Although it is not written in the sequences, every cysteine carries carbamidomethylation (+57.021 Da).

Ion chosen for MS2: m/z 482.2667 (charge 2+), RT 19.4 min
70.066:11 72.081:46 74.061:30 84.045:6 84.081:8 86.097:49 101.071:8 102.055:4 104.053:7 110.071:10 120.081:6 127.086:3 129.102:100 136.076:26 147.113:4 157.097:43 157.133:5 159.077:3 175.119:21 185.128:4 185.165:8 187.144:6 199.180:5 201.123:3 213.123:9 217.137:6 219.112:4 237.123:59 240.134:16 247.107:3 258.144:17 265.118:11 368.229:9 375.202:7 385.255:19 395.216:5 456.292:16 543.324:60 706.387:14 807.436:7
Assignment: GVTYSAPLR (almost certain, 99%)
Chemical formula: C43H70N12O13
Calculated monoisotopic mass: 962.5185 Da
Precursor mass error: +0.3 ppm
Intensity explained: 84%
Bonds covered: 6 of 8
Source protein: DNA-directed RNA polymerase subunit beta (rpoB, B6ENR3)
Protein's organism: Aliivibrio salmonicida
Order not shown by the fragments: G1-V2, P7-L8
Labelled peaks:
70.066  P immonium
72.081  V immonium
74.061  T immonium
86.097  L/I immonium
129.102  a2
136.076  Y immonium
157.097  b2
159.077  int. SA
175.119  y1
201.123  int. VT
237.123  int. TY-CO
240.134  b3-H2O
247.107  int. TY-H2O
258.144  b3
265.118  int. TY
368.229  y3-NH3
385.255  y3
395.216  y7-H2O²⁺
456.292  y4
543.324  y5
706.387  y6
807.436  y7

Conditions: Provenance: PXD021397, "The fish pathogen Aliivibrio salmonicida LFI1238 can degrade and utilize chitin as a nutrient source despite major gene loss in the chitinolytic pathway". Derived from Aliivibrio salmonicida LFI1238. Enzyme used for proteolysis: trypsin. Precursors were fragmented using HCD; instrument: Q Exactive.